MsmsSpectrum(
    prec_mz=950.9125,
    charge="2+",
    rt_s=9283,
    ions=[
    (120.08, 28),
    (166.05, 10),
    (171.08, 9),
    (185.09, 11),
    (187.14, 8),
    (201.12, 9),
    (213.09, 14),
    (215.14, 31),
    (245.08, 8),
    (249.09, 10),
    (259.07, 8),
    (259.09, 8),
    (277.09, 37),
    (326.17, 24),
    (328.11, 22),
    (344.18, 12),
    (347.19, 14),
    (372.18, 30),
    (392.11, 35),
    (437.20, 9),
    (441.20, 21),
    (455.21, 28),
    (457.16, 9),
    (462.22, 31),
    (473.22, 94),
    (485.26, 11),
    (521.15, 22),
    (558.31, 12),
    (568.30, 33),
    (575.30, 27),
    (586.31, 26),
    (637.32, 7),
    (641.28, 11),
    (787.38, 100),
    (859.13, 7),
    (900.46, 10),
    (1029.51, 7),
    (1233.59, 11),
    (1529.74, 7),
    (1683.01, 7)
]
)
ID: M[Oxidation]EDEFGFEIPDIDAEK
Confidence: firm
Also possible: none
PTMs: oxidation on M1
Explained intensity: 58%
Cleavages seen: 10 of 15
From protein: Acyl carrier protein, mitochondrial (NDUFAB1, O14561)
Precursor neutral mass: 1899.810 Da
Peptide ends: one end was not made by the enzyme
Peak assignments: 347.19 is y3, 462.22 is y4, 575.30 is y5, 787.38 is y7, 900.46 is y8, 1029.51 is y9, 1233.59 is y11, 277.09 is b2, 392.11 is b3, 521.15 is b4, 213.09 is b2-CH4SO, 259.07 is b2-H2O, 328.11 is b3-CH4SO, 457.16 is b4-CH4SO, 249.09 is a2, 245.08 is ED internal, 326.17 is IPD internal, 441.20 is PDID internal, 455.21 is EIPD internal, 641.28 is PDIDAE internal, 120.08 is Imm-F

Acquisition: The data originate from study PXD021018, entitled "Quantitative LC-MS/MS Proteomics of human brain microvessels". The sample was prepared from Homo sapiens. Experimental condition: material: brain microvessels; extract: tryptic peptides (FASP). Digestion enzyme: trypsin. For these measurements the instrument was Q Exactive HF and fragmentation was done by HCD.